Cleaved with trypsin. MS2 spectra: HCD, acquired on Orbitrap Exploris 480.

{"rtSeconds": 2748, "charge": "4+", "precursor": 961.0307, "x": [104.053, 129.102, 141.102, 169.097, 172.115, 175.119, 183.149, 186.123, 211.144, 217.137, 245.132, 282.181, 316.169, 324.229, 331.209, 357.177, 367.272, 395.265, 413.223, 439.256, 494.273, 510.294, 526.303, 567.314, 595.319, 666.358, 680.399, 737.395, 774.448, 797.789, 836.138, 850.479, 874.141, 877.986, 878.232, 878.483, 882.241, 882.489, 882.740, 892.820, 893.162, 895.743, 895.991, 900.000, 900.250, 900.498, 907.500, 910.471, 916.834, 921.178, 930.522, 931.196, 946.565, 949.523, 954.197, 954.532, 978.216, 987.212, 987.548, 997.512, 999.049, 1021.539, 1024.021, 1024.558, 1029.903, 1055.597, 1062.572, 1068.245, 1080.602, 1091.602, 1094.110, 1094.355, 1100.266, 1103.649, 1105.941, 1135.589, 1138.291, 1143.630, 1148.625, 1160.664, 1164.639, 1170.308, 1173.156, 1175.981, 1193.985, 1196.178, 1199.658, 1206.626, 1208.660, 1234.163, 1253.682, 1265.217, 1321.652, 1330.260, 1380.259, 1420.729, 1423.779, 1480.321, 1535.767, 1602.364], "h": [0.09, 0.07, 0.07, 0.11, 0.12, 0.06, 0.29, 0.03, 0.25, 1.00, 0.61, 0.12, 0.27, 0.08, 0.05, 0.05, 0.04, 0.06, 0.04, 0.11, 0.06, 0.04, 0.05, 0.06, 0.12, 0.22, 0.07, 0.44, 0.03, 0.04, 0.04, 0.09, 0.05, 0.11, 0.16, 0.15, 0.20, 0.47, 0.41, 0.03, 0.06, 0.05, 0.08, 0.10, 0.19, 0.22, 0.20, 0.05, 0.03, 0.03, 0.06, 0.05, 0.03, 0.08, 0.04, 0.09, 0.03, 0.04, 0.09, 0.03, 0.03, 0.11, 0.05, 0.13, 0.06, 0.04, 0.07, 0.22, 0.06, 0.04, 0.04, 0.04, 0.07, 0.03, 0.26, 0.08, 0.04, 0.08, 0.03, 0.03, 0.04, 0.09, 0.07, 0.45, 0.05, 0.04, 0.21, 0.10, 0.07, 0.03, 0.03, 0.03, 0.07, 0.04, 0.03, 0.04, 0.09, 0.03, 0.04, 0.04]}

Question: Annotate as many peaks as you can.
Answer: 104.053 (Imm-M), 141.102 (internal AP-CO), 169.097 (internal AP), 175.119 (y1), 183.149 (internal PI-CO), 186.123 (internal GK), 211.144 (internal PI), 217.137 (a2), 245.132 (b2), 282.181 (internal IAP), 316.169 (b3), 324.229 (internal PII), 331.209 (y3), 357.177 (internal IDQ), 395.265 (internal IAPI), 413.223 (b4), 439.256 (internal PIID), 494.273 (y4), 526.303 (b5), 567.314 (internal PIIDQ), 595.319 (y5), 666.358 (y6), 680.399 (internal PIIDQL), 737.395 (y7), 850.479 (y8), 882.241 (y34⁴⁺), 882.489 (b8), 900.000 (y35⁴⁺), 900.250 (y35⁴⁺ isotope), 900.498 (y35⁴⁺ 2nd isotope), 907.500 (y9), 910.471 (y18²⁺), 949.523 (y28³⁺), 987.212 (y29³⁺), 987.548 (y29³⁺ isotope), 1021.539 (y10), 1029.903 (y30³⁺), 1068.245 (y31³⁺), 1080.602 (y21²⁺), 1105.941 (y32³⁺), 1135.589 (y11), 1143.630 (y33³⁺), 1164.639 (y23-NH3²⁺), 1173.156 (y23²⁺), 1175.981 (y34³⁺), 1199.658 (y35³⁺), 1206.626 (y12), 1208.660 (y24²⁺), 1265.217 (y25²⁺), 1321.652 (y13), 1380.259 (y27²⁺), 1420.729 (y14), 1423.779 (y28²⁺), 1480.321 (y29²⁺), 1535.767 (y15)

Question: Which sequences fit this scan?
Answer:
- MIAPIIDQLSTELAGKIKVGKVDVDANNGLAATYGVR (0.99)